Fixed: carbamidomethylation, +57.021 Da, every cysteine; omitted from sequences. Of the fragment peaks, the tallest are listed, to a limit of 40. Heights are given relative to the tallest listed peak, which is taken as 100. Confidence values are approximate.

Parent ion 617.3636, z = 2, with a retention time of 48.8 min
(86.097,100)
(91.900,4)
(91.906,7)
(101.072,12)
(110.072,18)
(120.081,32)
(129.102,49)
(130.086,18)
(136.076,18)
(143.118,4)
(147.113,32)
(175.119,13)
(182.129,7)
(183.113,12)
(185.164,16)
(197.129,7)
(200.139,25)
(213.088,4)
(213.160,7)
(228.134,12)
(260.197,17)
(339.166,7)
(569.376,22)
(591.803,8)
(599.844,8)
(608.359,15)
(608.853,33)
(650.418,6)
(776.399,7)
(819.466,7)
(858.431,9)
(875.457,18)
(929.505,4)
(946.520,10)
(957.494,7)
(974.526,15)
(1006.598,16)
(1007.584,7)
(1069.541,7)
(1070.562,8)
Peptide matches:
  QVQIDGLVVLK + a sodium ion in place of a proton (+21.982 Da) (site open) [high]
Protein: Eukaryotic translation initiation factor 3 subunit H (EIF3H, O15372)
Protein positions: 38-48
Protein's organism: Homo sapiens
Fragment assignments:
(86.097,100) [immonium L/I]
(91.900,4) [none]
(91.906,7) [none]
(101.072,12) [a1]
(110.072,18) [none]
(120.081,32) [none]
(129.102,49) [y1-H2O]
(130.086,18) [y1-NH3]
(136.076,18) [none]
(143.118,4) [none]
(147.113,32) [y1]
(175.119,13) [none]
(182.129,7) [none]
(183.113,12) [none]
(185.164,16) [internal LV-CO]
(197.129,7) [none]
(200.139,25) [a2]
(213.088,4) [none]
(213.160,7) [internal LV]
(228.134,12) [b2]
(260.197,17) [y2]
(339.166,7) [b3-NH3]
(569.376,22) [none]
(591.803,8) [none]
(599.844,8) [none]
(608.359,15) [precursor-H2O(2+)]
(608.853,33) [precursor-NH3(2+)]
(650.418,6) [none]
(776.399,7) [b7]
(819.466,7) [none]
(858.431,9) [b8-NH3]
(875.457,18) [b8]
(929.505,4) [none]
(946.520,10) [none]
(957.494,7) [b9-NH3]
(974.526,15) [b9]
(1006.598,16) [y9]
(1007.584,7) [none]
(1069.541,7) [none]
(1070.562,8) [none]

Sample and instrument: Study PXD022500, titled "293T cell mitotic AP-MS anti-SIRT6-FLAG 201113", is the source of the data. Taxon: Homo sapiens. Recorded for this sample: strain: HEK293T; material: cells; treatment: paclitaxel (mitotic arrest); time: mitosis; medium: DMEM with 10% fetal bovine serum; extract: anti-FLAG immunoprecipitation, in-gel digest. Enzymatic digestion was performed using trypsin. Mass spectrometer Q Exactive HF, fragmentation HCD.